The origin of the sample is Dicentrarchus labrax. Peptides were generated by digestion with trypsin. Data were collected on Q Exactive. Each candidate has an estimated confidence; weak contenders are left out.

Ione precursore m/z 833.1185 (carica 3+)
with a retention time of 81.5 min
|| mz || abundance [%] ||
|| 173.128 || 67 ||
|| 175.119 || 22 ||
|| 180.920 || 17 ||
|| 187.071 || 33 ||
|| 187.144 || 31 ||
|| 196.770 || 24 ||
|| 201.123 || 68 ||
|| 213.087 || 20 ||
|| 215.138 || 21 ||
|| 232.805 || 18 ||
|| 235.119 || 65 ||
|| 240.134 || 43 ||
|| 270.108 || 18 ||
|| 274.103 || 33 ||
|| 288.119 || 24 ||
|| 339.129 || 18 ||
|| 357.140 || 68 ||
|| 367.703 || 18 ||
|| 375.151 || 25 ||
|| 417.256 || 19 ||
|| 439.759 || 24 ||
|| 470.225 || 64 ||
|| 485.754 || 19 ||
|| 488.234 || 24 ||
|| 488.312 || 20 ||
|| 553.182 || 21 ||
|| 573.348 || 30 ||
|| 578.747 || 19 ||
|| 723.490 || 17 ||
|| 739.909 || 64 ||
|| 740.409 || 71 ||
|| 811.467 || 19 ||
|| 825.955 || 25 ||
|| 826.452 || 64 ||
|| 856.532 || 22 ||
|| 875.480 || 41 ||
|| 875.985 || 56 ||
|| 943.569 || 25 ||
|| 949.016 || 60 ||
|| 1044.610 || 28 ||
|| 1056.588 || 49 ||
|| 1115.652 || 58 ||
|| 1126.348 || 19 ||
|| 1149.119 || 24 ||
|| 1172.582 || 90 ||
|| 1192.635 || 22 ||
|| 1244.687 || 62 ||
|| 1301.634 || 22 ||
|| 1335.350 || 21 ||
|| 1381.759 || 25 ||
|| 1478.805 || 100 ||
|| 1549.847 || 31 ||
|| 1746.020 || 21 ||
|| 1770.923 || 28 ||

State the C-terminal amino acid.
K = lysine.

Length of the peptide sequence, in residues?
Residue count: 24.

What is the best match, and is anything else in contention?
ISGETIFVTAPHEATSGIIGVNRK
How sure: 99%

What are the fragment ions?
417.26	y3 +NRK
573.35	y5 +GV
856.53	y8 +GII
943.57	y9 +S
1044.61	y10 +T
1115.65	y11 +A
1244.69	y12 +E
1381.76	y13 +H
1478.81	y14 +P
739.91	y14 2+
1549.85	y15 +A
825.96	y16 2+ +T
875.48	y17 2+ +V
949.02	y18 2+ +F
1149.12	y22 2+
1192.64	y23 2+ +S
201.12	b2 +IS
488.23	b5 +GET
240.13	b3-H2O
470.23	b5-H2O
173.13	a2
187.07	internal-GE
187.14	internal-TI-CO
215.14	internal-TI
235.12	internal-PH
270.11	internal-GET-H2O
274.10	internal-SGE
288.12	internal-GET
375.15	internal-SGET
740.41	y14 2+ 13C
875.99	y17 2+ 13C

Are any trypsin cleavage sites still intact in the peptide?
1, C-terminal to R23.

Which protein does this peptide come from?
Clathrin heavy chain (cltca, A0A8P4G7Q3), residues 298 to 321.

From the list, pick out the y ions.
y3, y5, y8, y9, y10, y11, y12, y13, y14, y15, y16, y17, y18, y22 and y23.

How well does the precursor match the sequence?
The theoretical value, m/z 833.1185, yields a relative error of 0.0 ppm.